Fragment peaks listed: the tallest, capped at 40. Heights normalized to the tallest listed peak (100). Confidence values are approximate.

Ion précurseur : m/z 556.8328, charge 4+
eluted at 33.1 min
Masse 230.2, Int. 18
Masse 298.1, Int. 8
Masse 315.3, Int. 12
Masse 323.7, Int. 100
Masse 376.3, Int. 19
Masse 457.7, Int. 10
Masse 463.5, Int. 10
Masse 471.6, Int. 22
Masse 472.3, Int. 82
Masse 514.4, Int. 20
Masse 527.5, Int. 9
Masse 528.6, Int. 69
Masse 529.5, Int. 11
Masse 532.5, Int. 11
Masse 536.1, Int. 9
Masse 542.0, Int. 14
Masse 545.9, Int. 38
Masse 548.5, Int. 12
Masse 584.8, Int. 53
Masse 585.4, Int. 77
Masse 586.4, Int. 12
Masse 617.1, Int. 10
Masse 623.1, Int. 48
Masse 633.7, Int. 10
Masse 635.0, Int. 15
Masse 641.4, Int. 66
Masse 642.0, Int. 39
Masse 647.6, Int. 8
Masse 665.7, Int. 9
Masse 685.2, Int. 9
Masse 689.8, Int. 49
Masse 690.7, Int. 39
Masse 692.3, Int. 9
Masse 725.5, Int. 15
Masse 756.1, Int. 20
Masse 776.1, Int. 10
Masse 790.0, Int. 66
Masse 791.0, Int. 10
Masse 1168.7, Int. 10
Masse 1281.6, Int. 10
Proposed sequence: (+229.16)-RAGVTC(+125.05)IILPAENRK(+229.16)
Probability: 99%
Close rivals: none found
Chemical formula: C92[13C]8H172N26[15N]2O26S; Calculated mass: 2223.2927 Da; Precursor error: +4.2 ppm; Backbone bonds with an ion: 10 of 14; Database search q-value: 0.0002; Protein match: Lon protease homolog, mitochondrial (Lonp1, Q8CGK3); Species: Mus musculus; Precursor neutral mass: 2223.302 Da; Order not shown by the fragments: R1-G3, V4-T5, C6-I7
Fragment annotation: [(323.7, "y3²⁺"), (376.3, "y1"), (514.4, "b3"), (528.6, "b7²⁺"), (532.5, "y2"), (584.8, "b8²⁺"), (617.1, "b14³⁺"), (641.4, "b9²⁺"), (689.8, "b10²⁺"), (725.5, "b11²⁺"), (756.1, "y10²⁺"), (790.0, "b12²⁺"), (1168.7, "b8"), (1281.6, "b9")]

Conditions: The sample material stems from Mus musculus. The study developed a mass spectrometric method to detect selenium incorporated into proteins in place of sulfur, focusing on thermogenic adipose tissue in mice. It examined facultative selenocysteine incorporation at cysteine sites such as UCP1 C253 and the effect of dietary selenium supplementation. Protease used: trypsin. Acquired on LTQ Orbitrap Velos with CID. Expect fragment mass errors of up to 0.5 m/z.